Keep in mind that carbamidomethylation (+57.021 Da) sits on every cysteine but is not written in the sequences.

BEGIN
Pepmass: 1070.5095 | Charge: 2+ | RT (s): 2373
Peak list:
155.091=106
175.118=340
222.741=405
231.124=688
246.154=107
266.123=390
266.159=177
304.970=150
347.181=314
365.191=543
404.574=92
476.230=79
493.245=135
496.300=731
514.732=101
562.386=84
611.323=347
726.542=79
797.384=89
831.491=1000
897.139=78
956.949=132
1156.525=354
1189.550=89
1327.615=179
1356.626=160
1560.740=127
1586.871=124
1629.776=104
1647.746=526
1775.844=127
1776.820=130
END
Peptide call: NLHQSGFSLSGSQADDHIAR - near certain, 99%
Modifications: none
Mass error: -2.3 ppm
Intensity explained: 57%
Bond coverage: 11 of 19
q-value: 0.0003
Protein's organism: Mus musculus
Neutral mass: 2139.004 Da
Stretches of unproven order: N1-L2, G6-F7, S8-L9, S10-Q13, A14-D15, H17-I18
Ion assignments:
mz,ion
175.118,y1
246.154,y2
266.123,int. HQ
347.181,b3-H2O
365.191,b3
476.230,b4-NH3
493.245,b4
496.300,y4
611.323,y5
797.384,y7
956.949,y18²⁺
1156.525,y11
1356.626,y13
1560.740,y15
1629.776,y16-H2O
1647.746,y16
1775.844,y17

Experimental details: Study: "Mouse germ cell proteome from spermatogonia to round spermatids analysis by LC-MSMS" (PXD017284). Material from Mus musculus was analysed. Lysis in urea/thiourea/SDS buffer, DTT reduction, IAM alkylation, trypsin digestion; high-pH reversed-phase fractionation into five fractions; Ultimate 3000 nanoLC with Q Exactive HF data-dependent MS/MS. Experimental condition: material: male germ cells; fraction: fraction 2. Digestion: trypsin. Acquisition: HCD on Q Exactive HF.